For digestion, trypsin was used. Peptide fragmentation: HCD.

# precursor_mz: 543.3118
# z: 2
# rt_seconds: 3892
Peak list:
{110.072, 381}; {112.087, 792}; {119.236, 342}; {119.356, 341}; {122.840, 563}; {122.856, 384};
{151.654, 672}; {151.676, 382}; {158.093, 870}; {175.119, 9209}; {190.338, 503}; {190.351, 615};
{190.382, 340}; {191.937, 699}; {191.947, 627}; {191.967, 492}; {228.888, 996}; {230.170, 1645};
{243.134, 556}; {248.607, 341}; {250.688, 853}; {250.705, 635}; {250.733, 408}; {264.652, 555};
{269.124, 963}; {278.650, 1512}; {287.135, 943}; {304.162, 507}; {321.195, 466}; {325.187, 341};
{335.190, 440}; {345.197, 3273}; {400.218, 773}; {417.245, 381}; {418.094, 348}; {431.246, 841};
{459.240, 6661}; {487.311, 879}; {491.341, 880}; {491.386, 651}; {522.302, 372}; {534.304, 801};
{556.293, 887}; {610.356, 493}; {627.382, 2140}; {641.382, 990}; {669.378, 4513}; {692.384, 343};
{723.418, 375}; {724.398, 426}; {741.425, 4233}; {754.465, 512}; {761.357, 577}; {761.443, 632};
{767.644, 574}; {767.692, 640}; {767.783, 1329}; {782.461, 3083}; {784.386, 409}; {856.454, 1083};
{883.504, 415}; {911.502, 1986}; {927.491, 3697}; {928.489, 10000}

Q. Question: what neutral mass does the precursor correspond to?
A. The neutral mass is 1084.609 Da, from (m/z − 1.00728) × 2.

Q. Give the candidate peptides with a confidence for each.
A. [+229.1629]-DNPLLER, probability 99%

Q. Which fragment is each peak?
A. 175.119 y1, 459.240 b2, 669.378 b4, 741.425 y6, 345.197 b1, 782.461 b5, 627.382 y5, 911.502 b6, 230.170 cleaved tag, 641.382 a4, 287.135 y2-NH3, 556.293 b3, 158.093 y1-NH3, 431.246 a2, 534.304 parent-H2O^2, 112.087 Imm-R-NH3, 400.218 y3-NH3, 243.134 internal LE, 754.465 a5, 304.162 y2, 610.356 y5-NH3, 724.398 y6-NH3, 883.504 a6, 417.245 y3, 723.418 y6-H2O, 325.187 internal NPL